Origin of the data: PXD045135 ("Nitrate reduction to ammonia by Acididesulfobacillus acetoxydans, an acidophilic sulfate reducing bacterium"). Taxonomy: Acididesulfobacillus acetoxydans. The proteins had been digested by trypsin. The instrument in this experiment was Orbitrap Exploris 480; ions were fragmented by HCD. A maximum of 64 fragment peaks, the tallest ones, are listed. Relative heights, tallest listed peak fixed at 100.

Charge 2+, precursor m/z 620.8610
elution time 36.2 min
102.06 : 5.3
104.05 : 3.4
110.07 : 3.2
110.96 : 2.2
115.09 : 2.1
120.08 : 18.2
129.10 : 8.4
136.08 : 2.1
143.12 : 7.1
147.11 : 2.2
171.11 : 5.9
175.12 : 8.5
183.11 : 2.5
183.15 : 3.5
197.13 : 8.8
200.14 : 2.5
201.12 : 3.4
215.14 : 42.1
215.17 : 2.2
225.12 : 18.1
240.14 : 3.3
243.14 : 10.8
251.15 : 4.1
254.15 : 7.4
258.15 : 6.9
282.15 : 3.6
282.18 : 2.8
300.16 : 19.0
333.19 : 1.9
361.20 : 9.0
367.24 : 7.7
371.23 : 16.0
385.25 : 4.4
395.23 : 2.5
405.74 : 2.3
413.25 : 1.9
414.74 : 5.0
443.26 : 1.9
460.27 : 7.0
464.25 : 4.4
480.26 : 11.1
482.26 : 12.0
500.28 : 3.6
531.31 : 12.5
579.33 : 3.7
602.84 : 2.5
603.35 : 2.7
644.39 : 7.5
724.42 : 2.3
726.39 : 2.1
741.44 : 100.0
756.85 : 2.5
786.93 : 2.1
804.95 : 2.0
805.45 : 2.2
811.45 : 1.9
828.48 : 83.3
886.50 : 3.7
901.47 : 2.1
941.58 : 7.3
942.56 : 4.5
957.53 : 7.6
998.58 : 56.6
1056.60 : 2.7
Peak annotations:
* 102.06 = a1
* 143.12 = internal LG-CO
* 171.11 = internal LG
* 175.12 = y1
* 183.11 = internal LS-H2O
* 201.12 = internal LS
* 215.14 = a2
* 225.12 = b2-H2O
* 240.14 = internal GLS-H2O
* 243.14 = b2
* 258.15 = internal GLS
* 282.15 = b3-H2O
* 282.18 = internal PLA
* 300.16 = b3
* 361.20 = y2
* 371.23 = y6^2+
* 385.25 = a4
* 395.23 = b4-H2O
* 405.74 = y7-H2O^2+
* 413.25 = b4
* 414.74 = y7^2+
* 460.27 = y3
* 482.26 = b5-H2O
* 500.28 = b5
* 531.31 = y4
* 644.39 = y5
* 724.42 = y6-NH3
* 741.44 = y6
* 811.45 = y7-NH3
* 828.48 = y7
* 998.58 = y9
Putative IDs:
1. ELGLSPLAVWR [99%]
Error: +8.0 ppm | Intensity explained: 76% | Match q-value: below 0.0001 | Taxon: Acididesulfobacillus acetoxydans | Observed mass: 1239.707 Da